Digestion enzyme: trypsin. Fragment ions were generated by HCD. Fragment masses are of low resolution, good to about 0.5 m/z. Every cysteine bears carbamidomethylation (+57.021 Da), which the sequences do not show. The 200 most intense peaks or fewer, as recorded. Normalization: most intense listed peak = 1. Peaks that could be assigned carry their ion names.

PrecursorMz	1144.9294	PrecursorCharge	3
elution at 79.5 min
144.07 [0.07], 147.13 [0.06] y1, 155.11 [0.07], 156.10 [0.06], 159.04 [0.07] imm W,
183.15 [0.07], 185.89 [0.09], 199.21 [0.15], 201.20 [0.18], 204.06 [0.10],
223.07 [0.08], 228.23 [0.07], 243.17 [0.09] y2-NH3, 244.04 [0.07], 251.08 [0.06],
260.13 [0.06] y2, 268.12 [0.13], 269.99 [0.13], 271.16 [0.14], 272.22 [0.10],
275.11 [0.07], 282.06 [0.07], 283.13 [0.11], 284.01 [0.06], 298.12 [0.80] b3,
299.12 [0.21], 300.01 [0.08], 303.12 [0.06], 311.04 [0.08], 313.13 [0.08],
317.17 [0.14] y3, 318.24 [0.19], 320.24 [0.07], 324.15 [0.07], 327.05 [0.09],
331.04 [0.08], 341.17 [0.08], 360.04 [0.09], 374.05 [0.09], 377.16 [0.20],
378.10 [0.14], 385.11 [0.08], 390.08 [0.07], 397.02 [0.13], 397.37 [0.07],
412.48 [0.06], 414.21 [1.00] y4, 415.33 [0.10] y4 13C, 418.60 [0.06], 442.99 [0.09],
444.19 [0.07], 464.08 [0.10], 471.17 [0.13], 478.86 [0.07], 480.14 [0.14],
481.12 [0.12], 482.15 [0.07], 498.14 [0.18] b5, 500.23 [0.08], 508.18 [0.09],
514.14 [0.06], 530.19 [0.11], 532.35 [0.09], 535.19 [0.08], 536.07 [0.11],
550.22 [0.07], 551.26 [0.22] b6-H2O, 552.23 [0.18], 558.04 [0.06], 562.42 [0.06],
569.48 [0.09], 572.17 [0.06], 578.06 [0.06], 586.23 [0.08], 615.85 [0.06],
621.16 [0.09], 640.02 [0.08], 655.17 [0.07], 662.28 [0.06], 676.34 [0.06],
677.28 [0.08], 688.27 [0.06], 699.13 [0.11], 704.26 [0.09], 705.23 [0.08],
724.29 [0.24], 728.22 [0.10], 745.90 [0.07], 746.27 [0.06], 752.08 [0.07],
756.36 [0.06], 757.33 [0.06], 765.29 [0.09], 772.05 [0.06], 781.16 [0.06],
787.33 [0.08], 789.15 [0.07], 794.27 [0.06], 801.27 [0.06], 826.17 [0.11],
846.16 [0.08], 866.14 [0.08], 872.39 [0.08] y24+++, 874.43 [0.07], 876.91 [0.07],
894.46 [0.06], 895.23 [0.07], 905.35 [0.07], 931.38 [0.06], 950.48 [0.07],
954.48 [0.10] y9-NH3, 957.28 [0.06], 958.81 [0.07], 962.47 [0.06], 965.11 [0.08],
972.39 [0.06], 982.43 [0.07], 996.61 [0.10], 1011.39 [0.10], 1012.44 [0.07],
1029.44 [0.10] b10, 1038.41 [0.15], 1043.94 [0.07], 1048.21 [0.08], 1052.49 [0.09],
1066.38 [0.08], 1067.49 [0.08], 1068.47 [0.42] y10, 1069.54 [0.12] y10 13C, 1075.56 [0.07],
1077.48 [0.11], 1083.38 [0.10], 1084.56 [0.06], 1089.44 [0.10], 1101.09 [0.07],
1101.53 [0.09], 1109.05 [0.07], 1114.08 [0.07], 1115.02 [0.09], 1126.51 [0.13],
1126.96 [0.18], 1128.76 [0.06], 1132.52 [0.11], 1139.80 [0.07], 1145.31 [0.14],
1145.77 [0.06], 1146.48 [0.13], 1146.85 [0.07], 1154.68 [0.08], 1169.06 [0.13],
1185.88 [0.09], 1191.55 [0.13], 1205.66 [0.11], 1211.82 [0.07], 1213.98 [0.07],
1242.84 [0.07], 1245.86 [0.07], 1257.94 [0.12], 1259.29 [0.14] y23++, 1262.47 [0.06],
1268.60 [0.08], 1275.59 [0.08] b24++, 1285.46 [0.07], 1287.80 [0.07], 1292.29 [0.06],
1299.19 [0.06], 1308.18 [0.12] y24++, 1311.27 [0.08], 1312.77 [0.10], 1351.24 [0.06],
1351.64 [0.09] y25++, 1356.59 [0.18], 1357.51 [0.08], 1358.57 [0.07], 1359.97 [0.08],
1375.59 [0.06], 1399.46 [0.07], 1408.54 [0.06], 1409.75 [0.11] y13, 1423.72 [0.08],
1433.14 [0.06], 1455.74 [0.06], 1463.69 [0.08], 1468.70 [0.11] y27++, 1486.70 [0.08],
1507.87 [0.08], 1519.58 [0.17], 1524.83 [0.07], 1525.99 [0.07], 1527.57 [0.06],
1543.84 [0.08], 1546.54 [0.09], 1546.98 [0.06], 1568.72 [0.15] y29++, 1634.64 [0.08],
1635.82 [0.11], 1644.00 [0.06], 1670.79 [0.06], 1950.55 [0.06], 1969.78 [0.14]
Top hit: [Formyl]-GIVVTAYSPLGSPDRPWAKPEDPSILEDPGIK
Conf.: about even, 40%